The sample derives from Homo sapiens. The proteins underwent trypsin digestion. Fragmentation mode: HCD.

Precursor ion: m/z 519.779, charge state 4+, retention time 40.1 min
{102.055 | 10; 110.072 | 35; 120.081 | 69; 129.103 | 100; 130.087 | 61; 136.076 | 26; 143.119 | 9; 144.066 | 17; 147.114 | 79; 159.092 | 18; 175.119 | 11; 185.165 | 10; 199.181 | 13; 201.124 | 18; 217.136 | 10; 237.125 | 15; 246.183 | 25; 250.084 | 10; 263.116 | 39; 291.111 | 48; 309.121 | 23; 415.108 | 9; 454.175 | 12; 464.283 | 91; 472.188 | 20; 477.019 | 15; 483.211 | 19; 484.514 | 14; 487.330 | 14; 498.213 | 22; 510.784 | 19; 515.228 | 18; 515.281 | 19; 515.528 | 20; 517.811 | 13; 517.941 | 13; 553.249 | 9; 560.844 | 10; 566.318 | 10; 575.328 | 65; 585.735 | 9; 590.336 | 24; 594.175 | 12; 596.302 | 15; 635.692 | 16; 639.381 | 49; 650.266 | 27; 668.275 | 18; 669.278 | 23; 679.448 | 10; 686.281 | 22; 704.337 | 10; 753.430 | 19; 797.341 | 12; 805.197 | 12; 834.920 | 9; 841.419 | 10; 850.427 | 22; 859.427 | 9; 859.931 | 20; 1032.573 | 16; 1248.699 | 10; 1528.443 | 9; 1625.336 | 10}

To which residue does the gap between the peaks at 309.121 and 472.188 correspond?
gap=163.067; residue=tyrosine (Y); residue mass=163.063

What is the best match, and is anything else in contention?
[+42.0106]-EHYVDLKDRPFFAGLVK (secure, 99%)

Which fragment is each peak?
102.055 = immonium E, 110.072 = immonium H, 120.081 = immonium F, 129.103 = y1-H2O, 130.087 = y1-NH3, 136.076 = immonium Y, 144.066 = a1, 147.114 = y1, 246.183 = y2, 291.111 = b2-H2O, 309.121 = b2, 454.175 = b3-H2O, 464.283 = y12+++, 472.188 = b3, 477.019 = y16++++, 487.330 = y5, 515.228 = internal HYVD, 515.281 = prec-H2O++++, 515.528 = prec-NH3++++, 517.811 = y9++, 553.249 = b4-H2O, 566.318 = y10-H2O++, 575.328 = y10++, 635.692 = y16+++, 639.381 = y11++, 668.275 = b5-H2O, 686.281 = b5, 753.430 = y13++, 850.427 = b14-H2O++, 859.427 = b14++